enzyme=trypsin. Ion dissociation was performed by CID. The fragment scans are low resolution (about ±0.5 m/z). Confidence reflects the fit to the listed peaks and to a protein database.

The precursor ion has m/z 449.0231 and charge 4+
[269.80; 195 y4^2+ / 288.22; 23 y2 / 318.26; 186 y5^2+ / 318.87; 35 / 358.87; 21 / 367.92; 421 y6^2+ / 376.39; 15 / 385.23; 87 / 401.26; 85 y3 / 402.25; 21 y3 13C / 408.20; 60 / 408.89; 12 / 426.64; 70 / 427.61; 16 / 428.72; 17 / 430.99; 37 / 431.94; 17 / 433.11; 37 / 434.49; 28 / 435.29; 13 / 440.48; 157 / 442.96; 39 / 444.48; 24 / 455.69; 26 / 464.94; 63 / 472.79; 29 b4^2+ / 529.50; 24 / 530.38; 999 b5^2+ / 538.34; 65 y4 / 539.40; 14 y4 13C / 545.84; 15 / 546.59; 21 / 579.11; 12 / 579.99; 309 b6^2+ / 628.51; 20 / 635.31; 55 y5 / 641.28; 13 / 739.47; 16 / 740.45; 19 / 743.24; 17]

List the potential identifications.
(tmt)-IK(tmt)DEDVPHILR
Reliability: 99%

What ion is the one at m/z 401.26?
The m/z 401.26 peak is y3, meaning the last 3 residues (ILR), charge 1+.

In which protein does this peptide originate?
Adenomatous polyposis coli protein 2 (Apc2, Q9Z1K7), residues 2119 to 2129.